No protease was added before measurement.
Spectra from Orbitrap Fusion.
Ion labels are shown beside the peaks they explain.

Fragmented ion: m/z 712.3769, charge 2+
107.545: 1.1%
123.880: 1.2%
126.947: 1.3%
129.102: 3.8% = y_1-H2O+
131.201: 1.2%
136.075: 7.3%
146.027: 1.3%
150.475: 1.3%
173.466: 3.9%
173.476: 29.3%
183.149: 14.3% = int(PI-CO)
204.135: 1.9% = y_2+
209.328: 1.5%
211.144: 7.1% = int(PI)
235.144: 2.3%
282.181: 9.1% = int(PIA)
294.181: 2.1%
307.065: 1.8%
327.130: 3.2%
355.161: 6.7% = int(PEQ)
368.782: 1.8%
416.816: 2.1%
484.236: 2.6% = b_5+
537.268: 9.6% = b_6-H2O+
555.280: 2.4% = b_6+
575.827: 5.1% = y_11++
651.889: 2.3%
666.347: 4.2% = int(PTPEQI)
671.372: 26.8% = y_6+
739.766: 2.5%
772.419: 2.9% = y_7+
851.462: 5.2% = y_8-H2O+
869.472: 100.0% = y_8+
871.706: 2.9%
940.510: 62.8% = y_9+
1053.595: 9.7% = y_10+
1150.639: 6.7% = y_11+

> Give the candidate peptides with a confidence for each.
GDTPIAPTPEQIGK, 99%

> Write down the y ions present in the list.
y2, y6, y7, y8, y9, y10 and y11.